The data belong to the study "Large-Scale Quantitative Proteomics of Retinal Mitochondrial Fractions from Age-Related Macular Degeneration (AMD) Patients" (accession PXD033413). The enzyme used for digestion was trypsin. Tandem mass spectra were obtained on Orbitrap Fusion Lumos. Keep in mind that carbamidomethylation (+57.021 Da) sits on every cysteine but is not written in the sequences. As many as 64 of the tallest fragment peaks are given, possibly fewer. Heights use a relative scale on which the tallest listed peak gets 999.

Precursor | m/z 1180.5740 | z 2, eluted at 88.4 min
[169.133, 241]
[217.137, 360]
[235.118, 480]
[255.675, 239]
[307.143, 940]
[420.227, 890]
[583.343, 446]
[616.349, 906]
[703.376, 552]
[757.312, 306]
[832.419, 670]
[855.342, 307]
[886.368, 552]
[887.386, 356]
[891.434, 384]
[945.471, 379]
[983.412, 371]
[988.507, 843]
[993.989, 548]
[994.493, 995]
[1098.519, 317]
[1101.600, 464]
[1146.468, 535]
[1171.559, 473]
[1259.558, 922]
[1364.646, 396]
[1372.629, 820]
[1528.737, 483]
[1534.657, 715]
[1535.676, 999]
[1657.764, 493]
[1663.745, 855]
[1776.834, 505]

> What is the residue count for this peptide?
A total of 20 residues.

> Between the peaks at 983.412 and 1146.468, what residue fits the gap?
The spacing comes out at 163.056. That corresponds to tyrosine (Y), residue mass 163.063.

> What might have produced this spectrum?
  MLEPHSCQYILGVESPVICK (confidence 0.99)

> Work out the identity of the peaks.
y17 2+ iso1 = 994.49; y2 = 307.14; b10 = 1259.56; y5 = 616.35; y3 = 420.23; y9 = 988.51; b11 = 1372.63; y7 = 832.42; y6 = 703.38; y17 2+ = 993.99; b9 = 1146.47; b14 = 1657.76; b13 = 1528.74; internal PH = 235.12; precursor-H2O 2+ = 1171.56; y10 = 1101.60; y16 2+ = 945.47; b8 = 983.41; a2 = 217.14; b19-H2O 2+ = 1098.52; b7 = 855.34

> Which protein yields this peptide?
Endoplasmic reticulum lectin 1 (ERLEC1, Q96DZ1), residues 449 to 468.